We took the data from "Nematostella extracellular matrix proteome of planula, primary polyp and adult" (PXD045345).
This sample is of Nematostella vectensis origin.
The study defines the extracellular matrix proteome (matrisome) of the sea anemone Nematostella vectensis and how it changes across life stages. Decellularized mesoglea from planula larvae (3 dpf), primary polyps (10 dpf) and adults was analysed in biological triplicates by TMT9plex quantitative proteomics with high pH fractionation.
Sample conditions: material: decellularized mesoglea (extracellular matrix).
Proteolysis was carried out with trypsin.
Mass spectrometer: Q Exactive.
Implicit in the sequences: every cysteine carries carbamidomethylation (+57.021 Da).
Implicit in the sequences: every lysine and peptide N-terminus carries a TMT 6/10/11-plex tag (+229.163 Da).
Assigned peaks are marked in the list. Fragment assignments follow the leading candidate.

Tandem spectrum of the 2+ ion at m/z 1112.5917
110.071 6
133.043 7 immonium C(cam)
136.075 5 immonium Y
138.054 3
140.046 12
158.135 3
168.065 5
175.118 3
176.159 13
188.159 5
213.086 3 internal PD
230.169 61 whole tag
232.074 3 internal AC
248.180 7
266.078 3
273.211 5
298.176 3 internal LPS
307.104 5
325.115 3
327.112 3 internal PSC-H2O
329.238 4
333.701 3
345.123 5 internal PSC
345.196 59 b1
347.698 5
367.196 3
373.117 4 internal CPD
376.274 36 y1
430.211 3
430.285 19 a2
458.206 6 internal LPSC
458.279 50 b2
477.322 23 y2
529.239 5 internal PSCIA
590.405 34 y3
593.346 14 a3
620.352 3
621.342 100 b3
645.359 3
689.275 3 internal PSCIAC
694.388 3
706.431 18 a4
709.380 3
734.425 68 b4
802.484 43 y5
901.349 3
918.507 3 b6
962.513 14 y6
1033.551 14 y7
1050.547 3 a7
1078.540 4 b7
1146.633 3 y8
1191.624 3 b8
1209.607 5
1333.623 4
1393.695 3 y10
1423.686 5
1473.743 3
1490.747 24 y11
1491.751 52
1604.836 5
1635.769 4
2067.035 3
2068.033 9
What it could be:
1. DIYLPSCIACPDITK - 0.99
Molecular formula: C93[13C]8H164N20[15N]2O29S2
Calculated monoisotopic mass: 2223.1685 Da
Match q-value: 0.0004
Protein match: JmjC domain-containing protein (NEMVEDRAFT_v1g200049, A7RPA5)
Measured neutral mass: 2223.169 Da